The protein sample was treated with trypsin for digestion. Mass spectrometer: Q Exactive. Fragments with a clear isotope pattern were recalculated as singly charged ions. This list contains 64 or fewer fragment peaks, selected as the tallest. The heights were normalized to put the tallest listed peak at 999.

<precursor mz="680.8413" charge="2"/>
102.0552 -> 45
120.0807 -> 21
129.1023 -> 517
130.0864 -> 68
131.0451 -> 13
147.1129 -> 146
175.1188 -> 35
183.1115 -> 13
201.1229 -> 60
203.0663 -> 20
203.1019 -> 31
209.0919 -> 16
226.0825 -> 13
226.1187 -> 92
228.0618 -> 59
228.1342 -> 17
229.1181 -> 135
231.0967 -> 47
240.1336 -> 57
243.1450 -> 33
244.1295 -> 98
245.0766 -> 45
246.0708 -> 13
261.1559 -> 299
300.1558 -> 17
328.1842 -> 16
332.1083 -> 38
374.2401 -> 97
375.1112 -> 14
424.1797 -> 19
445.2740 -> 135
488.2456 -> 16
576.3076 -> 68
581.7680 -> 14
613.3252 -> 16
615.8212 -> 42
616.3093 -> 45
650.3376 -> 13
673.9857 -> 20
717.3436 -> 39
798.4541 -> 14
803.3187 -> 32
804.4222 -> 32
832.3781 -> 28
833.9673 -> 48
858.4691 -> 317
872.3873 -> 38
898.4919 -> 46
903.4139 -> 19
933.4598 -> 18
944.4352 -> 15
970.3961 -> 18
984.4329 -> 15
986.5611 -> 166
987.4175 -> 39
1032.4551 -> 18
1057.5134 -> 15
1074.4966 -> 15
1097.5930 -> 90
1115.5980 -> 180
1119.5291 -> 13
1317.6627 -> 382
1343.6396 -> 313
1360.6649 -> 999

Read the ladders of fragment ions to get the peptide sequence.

Precursor m/z = 680.8413, charge = 2+, neutral mass = 1359.668 Da.

y ions in order from the C-terminus, measured from water plus a proton (19.018):
y1 147.1129: +128.0951 = K
y2 261.1559: +114.0430 = N
y3 374.2401: +113.0842 = L/I
y4 445.2740: +71.0339 = A
y? 858.4691: +413.1951 = residues not identified by this step
y? 986.5611: +128.0920 = K
y? 1115.5980: +129.0369 = E
End of the y ladder to MH+: 245.08 = perhaps M + N (order unknown)

b series, read from the N-terminus, beginning at a proton (1.007):
b1 131.0451: +130.0378 = S with the terminal +43.01
b2 246.0708: +115.0257 = D
b3 375.1112: +129.0404 = E
b? 803.3187: +428.2075 = residues not identified by this step

From b 803.3187, y 858.4691 and the neutral mass: 300.11 = perhaps H + Y, or N + W (order unknown)
From b 803.3187, y 445.2740 and the neutral mass: 113.09 = L/I

Sequence with mass gaps: [Carbamyl]-SDEK(300.11 Da)LALNK. Each L may be isoleucine.

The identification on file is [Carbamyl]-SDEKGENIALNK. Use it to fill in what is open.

Gap 300.11 -> GEN (300.107)
Calculated mass 1359.663 Da; observed 1359.668 Da.

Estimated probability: 0.90
Marked peaks:
102.0552  imm. E
129.1023  y1-18
130.0864  y1-17
131.0451  b1
147.1129  y1
228.0618  b2-18
243.1450  y2-18
244.1295  y2-17
246.0708  b2
261.1559  y2
374.2401  y3
375.1112  b3
445.2740  y4
615.8212  y11^2
803.3187  b7
858.4691  y8
986.5611  y9
1097.5930  y10-18
1115.5980  y10
1360.6649  prec